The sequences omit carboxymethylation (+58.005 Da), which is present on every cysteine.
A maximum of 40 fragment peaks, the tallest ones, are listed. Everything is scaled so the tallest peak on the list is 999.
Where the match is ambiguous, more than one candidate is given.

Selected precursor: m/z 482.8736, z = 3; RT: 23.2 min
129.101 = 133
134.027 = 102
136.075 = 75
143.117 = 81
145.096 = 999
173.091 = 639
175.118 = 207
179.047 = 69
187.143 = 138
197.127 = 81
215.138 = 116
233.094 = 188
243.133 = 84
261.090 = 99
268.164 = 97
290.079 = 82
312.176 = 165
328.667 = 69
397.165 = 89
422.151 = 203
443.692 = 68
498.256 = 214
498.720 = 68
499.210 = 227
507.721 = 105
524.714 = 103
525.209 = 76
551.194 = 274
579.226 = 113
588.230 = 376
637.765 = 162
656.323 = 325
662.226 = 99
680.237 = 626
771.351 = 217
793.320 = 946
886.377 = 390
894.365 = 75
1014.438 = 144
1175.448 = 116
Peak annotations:
145.096	a2
173.091	b2
175.118	y1
233.094	int. VC-CO
261.090	int. VC
290.079	int. CQ
312.176	y2
328.667	y5²⁺
443.692	y7²⁺
498.256	y3
498.720	y8-H2O²⁺
499.210	y8-NH3²⁺
507.721	y8²⁺
579.226	y9-H2O²⁺
588.230	y9²⁺
637.765	y10²⁺
656.323	y5
771.351	y6
886.377	y7
1014.438	y8
1175.448	y9
Best hit: TAVCQDDGTWHR
Confidence in the match: confident
Elemental formula: C59H87N19O22S
Calculated monoisotopic mass: 1445.5994 Da
Precursor error: -0.3 ppm
Intensity explained: 59%
Backbone bonds with an ion: 9 of 11
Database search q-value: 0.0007
Protein match: Complement C1r subcomponent (C1R, P00736)
Taxon: Homo sapiens
Termini: one end was not made by the enzyme

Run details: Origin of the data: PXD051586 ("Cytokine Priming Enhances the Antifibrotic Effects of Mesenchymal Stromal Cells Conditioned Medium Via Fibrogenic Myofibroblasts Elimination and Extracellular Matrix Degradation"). In terms of species, the sample is from Homo sapiens. Sample conditions: strain: adipose-derived mesenchymal stromal cells; material: conditioned medium; treatment: none (resting); extract: proteins retained on 3 kDa filter. Digestion enzyme: trypsin. Spectrometer: Orbitrap Fusion.